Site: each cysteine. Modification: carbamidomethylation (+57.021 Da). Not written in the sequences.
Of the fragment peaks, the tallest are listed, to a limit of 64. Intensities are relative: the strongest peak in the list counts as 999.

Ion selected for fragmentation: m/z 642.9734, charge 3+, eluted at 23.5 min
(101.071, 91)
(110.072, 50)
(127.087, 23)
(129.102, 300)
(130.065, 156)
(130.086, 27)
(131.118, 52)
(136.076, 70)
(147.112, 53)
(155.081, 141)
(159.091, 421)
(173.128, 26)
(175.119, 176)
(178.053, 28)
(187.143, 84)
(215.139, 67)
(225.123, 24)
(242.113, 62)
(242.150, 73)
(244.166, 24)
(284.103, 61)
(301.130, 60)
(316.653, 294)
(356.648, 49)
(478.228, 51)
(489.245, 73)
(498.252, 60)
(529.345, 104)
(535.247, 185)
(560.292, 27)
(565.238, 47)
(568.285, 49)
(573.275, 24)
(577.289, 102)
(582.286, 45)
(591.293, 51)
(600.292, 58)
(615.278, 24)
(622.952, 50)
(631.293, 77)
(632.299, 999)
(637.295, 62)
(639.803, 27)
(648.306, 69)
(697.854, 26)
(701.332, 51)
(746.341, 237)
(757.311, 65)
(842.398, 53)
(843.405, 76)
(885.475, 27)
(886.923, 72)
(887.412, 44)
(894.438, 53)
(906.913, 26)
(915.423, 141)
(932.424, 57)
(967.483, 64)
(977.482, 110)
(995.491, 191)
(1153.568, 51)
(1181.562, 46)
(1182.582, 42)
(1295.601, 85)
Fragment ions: 175.119: y1 +R; 478.228: y4 +SSE; 535.247: y5 +G; 632.299: y6 +P; 316.653: y6++; 746.341: y7 +N; 932.424: y8 +W; 843.405: y16++; 886.923: y17++ +S; 915.423: y18++ +G; 155.081: b2 +PG; 242.113: b3 +S; 894.438: b10; 995.491: b11 +T; 498.252: b11++; 1181.562: b12 +W; 591.293: b12++; 1295.601: b13 +N; 648.306: b13++; 615.278: y6-NH3; 906.913: y18-NH3++; 977.482: b11-H2O; 489.245: b11-H2O++; 582.286: b12-H2O++; 639.803: b13-NH3++; 127.087: a2; 1153.568: a12; 637.295: p-NH3+++; 301.130: internal WN; 159.091: imm W
Peptide matches:
1. PGSPRPGSTGTWNPGSSER	almost certain, 99%
Chemical formula: C80H123N27O29
Theoretical neutral mass: 1925.8980 Da
Share of listed intensity explained: 65%
Species: Homo sapiens

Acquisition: The sample comes from Homo sapiens. The fragmentation method was HCD.